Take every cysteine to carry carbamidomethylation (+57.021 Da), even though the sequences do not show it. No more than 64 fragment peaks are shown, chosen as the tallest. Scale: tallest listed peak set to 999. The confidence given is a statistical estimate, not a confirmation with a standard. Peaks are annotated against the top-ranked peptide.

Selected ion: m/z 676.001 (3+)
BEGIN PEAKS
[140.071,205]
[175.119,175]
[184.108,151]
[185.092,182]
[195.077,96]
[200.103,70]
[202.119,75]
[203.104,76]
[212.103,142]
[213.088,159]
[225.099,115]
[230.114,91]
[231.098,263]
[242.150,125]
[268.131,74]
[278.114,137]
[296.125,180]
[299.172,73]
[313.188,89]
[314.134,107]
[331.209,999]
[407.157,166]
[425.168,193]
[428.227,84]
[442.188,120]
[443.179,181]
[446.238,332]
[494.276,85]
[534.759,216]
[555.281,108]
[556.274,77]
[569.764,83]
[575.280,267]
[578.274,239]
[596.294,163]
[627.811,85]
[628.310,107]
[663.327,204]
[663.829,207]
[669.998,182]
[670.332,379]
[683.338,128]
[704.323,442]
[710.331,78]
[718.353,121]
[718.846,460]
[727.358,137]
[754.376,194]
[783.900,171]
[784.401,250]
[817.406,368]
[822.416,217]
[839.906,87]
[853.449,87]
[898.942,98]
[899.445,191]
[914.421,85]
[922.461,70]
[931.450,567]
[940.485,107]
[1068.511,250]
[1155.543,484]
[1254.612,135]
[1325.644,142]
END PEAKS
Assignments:
mz,ion
175.119,y1 +R
331.209,y3 +GV
446.238,y4 +N(deam)
575.280,y5 +E
704.323,y6 +E
817.406,y7 +I
931.450,y8 +N
1068.511,y9 +H
534.759,y9(2+)
1155.543,y10 +S
578.274,y10(2+)
1254.612,y11 +V
627.811,y11(2+)
1325.644,y12 +A
663.327,y12(2+)
727.358,y13(2+) +Q
783.900,y14(2+) +I
898.942,y16(2+) +TE
230.114,b2 +QT
428.227,y4-18
914.421,y8-17
569.764,y10-17(2+)
718.353,y13-18(2+)
718.846,y13-17(2+)
839.906,y15-17(2+)
212.103,b2-18
213.088,b2-17
314.134,b3-17
443.179,b4-17
555.281,b5-18
683.338,b6-18
754.376,b7-18
853.449,b8-18
940.485,b9-18
596.294,b11-18(2+)
202.119,a2
669.998,p-18(3+)
670.332,p-17(3+)
185.092,int. TT-18
200.103,int. QA
203.104,int. TT
225.099,int. SH
231.098,int. TE
242.150,int. IQ
299.172,int. QAV
313.188,int. IQA
628.310,y11(2+) isotope
663.829,y12(2+) isotope
784.401,y14(2+) isotope
899.445,y16(2+) isotope
Suggested sequence: QTTEIQAVSHNIEEN(deam)GVR
Probability correct: 99%
Mods: deamidation on N15
Molecular formula: C83H136N26O33
Intensity explained: 84%
Backbone bonds with an ion: 14 of 17
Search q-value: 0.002
Protein: Septin-type G domain-containing protein (FUG_LOCUS355997, A0A2H3FXA9)
Taxon: Gibberella zeae
Neutral mass: 2024.981 Da
Residues whose order the peaks leave open: Q1-T2, T3-E4, G16-V17

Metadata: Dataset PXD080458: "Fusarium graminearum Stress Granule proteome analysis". Sampled organism(s): Fusarium graminearum. Stress granule-enriched fraction separated by SDS-PAGE; bands excised and trypsin digested; EASY-nLC-1000 with PepMap C18, 90 min gradient; Q Exactive, positive mode, data-dependent top-10 HCD. Digestion of the proteins employed trypsin. Recorded on Q Exactive.